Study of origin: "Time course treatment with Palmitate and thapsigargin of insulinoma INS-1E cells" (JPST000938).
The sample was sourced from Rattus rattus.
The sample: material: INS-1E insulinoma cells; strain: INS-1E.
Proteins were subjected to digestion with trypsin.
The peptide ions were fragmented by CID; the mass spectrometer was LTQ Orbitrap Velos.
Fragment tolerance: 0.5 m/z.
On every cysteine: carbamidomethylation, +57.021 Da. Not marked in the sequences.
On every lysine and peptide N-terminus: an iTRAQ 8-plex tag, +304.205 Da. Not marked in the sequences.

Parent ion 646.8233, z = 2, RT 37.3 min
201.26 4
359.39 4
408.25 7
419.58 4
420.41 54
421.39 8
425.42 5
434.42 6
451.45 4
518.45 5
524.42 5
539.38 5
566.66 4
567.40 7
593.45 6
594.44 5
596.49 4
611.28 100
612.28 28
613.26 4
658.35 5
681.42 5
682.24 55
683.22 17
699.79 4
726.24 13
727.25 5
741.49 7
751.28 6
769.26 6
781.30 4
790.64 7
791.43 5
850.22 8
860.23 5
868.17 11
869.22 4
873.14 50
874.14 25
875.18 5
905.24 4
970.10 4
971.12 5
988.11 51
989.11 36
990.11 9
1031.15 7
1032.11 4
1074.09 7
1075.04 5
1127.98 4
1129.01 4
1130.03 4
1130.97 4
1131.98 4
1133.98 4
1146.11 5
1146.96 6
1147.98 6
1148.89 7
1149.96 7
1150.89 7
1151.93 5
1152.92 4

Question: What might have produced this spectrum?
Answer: DFDSVYSR [high]

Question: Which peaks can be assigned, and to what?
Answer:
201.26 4 unknown
359.39 4 unknown
408.25 7 unknown
419.58 4 unknown
420.41 54 b1+
421.39 8 b1+ 13C
425.42 5 unknown
434.42 6 unknown
451.45 4 unknown
518.45 5 unknown
524.42 5 unknown
539.38 5 unknown
566.66 4 unknown
567.40 7 b2+
593.45 6 unknown
594.44 5 unknown
596.49 4 unknown
611.28 100 y5+
612.28 28 y5+ 13C
613.26 4 unknown
658.35 5 unknown
681.42 5 unknown
682.24 55 b3+
683.22 17 b3+ 13C
699.79 4 unknown
726.24 13 y6+
727.25 5 y6+ 13C
741.49 7 unknown
751.28 6 b4-H2O+
769.26 6 b4+
781.30 4 unknown
790.64 7 unknown
791.43 5 unknown
850.22 8 unknown
860.23 5 unknown
868.17 11 b5+
869.22 4 b5+ 13C
873.14 50 y7+
874.14 25 y7+ 13C
875.18 5 unknown
905.24 4 unknown
970.10 4 unknown
971.12 5 unknown
988.11 51 unknown
989.11 36 unknown
990.11 9 unknown
1031.15 7 unknown
1032.11 4 unknown
1074.09 7 unknown
1075.04 5 unknown
1127.98 4 unknown
1129.01 4 unknown
1130.03 4 unknown
1130.97 4 unknown
1131.98 4 unknown
1133.98 4 unknown
1146.11 5 unknown
1146.96 6 unknown
1147.98 6 unknown
1148.89 7 unknown
1149.96 7 unknown
1150.89 7 unknown
1151.93 5 unknown
1152.92 4 unknown